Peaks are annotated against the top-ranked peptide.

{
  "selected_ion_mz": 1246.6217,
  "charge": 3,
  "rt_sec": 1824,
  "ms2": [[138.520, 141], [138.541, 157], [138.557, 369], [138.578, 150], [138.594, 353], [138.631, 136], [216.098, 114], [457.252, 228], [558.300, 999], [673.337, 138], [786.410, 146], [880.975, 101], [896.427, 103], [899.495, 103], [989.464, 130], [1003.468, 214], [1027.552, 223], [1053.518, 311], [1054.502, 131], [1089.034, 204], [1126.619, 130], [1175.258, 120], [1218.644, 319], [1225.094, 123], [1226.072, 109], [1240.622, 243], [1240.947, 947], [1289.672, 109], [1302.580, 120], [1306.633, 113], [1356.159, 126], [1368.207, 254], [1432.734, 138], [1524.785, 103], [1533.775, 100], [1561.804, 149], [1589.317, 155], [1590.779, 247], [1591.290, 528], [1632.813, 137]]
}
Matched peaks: 457.25 -> y4 | 558.30 -> y5 +T | 673.34 -> y6 +D | 786.41 -> y7 +L | 899.50 -> y8 +L | 1027.55 -> y9 +Q | 1126.62 -> y10 +V | 1289.67 -> y11 +Y | 1561.80 -> y14 +GSQ | 1632.81 -> y15 +A | 880.98 -> y16^2 +K | 1218.64 -> y21^2 | 1368.21 -> y24^2 +PSD | 1524.79 -> y27^2 +GKQ | 216.10 -> b2 +NT | 1003.47 -> b10 | 1302.58 -> b13 +PSD | 896.43 -> b17^2 | 989.46 -> b18^2 +W | 1053.52 -> b19^2 +K | 1089.03 -> b20^2 +A | 1225.09 -> b23^2 +GSQ | 1306.63 -> b24^2 +Y | 1356.16 -> b25^2 +V | 1590.78 -> b29^2 | 1240.62 -> p-H2O^3 | 1240.95 -> p-NH3^3 | 1591.29 -> b29^2+i
What it could be:
* NTMSQGAGKQPSDRYVAWKAGSQYVQLLDTPANR | 90%
Mods: none; Chemical formula: C161H253N49O52S; Theoretical neutral mass: 3736.8380 Da; Mass error: +1.4 ppm; Bonds covered: 16 of 33; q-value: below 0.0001; Source protein: Tetratricopeptide TPR_2 repeat protein (Amuc_0544, B2UP12); Protein positions: 996-1029; Protein's organism: Akkermansia muciniphila; Neutral mass: 3736.843 Da

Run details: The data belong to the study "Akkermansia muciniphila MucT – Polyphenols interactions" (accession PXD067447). Species of origin: Akkermansia muciniphila ATCC BAA-835. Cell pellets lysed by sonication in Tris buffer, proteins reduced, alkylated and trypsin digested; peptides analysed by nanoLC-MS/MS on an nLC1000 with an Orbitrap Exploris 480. Sample conditions: strain: MucT (ATCC BAA-835); material: cells; medium: basal medium; treatment: vehicle control; time: 12 h. Cleavage enzyme: trypsin. The measurements used Orbitrap Exploris 480 as the mass spectrometer and HCD for fragmentation.